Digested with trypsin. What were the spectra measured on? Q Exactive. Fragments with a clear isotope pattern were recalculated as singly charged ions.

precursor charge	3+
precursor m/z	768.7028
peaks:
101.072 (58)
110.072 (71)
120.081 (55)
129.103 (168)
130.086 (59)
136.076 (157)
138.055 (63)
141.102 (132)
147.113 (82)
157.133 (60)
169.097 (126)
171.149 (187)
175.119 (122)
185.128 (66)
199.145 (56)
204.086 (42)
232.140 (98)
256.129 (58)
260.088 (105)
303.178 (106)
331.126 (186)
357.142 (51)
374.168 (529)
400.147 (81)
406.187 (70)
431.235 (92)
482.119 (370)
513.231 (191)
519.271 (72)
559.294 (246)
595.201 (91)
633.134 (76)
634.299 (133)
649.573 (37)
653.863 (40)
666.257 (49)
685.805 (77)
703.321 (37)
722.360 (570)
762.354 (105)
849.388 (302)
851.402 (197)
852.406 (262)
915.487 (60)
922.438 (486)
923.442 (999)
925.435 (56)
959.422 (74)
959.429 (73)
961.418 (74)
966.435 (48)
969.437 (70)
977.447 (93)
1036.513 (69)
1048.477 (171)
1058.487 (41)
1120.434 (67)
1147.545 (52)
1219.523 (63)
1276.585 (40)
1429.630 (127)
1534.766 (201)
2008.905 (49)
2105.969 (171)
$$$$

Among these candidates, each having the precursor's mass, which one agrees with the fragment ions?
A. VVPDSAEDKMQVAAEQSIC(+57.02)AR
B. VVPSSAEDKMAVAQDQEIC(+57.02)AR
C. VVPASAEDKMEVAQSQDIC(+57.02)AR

It's C: VVPASAEDKMEVAQSQDIC(+57.02)AR.

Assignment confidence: firm, 99%
Peaks accounted for:
101.072  Imm-Q
171.149  a2
175.119  y1
199.145  b2
256.129  int(PAS)
331.126  int(SQD)
406.187  y3
519.271  y4
634.299  y5
762.354  y6
849.388  y7
959.429  y8-H2O
969.437  y17^2+
977.447  y8
1048.477  y9
1147.545  y10
1276.585  y11
2008.905  y18
2105.969  y19